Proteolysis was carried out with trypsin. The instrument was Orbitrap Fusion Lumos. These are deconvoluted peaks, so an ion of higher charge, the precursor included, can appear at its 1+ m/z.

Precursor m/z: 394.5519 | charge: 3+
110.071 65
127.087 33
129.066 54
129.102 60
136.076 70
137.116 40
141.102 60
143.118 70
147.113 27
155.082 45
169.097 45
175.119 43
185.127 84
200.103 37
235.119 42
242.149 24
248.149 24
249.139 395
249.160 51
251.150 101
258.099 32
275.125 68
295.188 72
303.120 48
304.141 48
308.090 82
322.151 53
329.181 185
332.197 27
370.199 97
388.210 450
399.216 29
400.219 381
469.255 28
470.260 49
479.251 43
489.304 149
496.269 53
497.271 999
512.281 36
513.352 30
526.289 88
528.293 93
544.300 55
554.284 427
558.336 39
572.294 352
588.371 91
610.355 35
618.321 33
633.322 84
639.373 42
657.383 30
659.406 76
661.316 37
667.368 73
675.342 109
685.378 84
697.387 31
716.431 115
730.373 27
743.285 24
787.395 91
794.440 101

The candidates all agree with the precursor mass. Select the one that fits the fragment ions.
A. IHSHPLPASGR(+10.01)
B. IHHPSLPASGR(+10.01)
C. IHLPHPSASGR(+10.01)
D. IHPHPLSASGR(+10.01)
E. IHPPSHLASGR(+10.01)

B. Count the b and y ions that match: 10 for A, 13 for B, 5 for C, 6 for D and 5 for E.

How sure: confident
Annotated peaks:
  497.271 y5
  388.210 b3
  554.284 b5-H2O
  249.139 y5 2+
  400.219 y4
  572.294 b5
  329.181 y3
  251.150 b2
  794.440 y8
  370.199 b3-H2O
  685.378 b6
  185.127 y1
  667.368 b6-H2O
  275.125 int HH
  110.071 H immonium
  141.102 int PA-CO
  544.300 a5
  322.151 int HPS
  304.141 int HPS-H2O
  169.097 int PA
  235.119 int HP
  610.355 y6
  697.387 y7
  657.383 a6
  242.149 y2